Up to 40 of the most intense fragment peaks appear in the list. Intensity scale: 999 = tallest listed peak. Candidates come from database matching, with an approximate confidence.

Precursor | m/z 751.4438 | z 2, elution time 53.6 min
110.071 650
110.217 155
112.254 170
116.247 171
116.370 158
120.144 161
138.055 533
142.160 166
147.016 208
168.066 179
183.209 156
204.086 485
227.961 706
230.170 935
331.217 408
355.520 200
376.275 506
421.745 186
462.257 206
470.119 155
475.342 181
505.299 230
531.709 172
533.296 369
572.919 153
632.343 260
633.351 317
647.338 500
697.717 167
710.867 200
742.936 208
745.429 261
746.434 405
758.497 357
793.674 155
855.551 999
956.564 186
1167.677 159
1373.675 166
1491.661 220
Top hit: [+229.1629]-TMANPPSVVK[+229.1629]
Assignment confidence: confident
Formula: C61[13C]8H118N14[15N]2O18S | Precursor mass error: -0.6 ppm | Explained intensity: 40% | Bonds covered: 7 of 9 | Protein: Dynein heavy chain, cytoplasmic (Dhc64C, P37276) | Location: 3294-3303 | Order taken from the database: P6-V8
Fragment ions: y(1) at 376.275, y(2) at 475.342, y(5) at 758.497, y(6) at 855.551, b(1) at 331.217, b(2) at 462.257, b(3) at 533.296, b(4) at 647.338, a(3) at 505.299, precursor-NH3++ at 742.936, intact tag at 230.170

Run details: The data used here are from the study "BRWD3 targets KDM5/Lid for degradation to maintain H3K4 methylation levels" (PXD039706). Organism: Drosophila melanogaster. Recorded for this sample: material: embryos; time: 18-24 h after egg laying; extract: anti-HA immunoprecipitation; mixed conditions: BRWD3-HA IP and Oregon-R control IP, 3 replicates each. The sample was digested using trypsin. For these measurements the instrument was Orbitrap Fusion and fragmentation was done by HCD.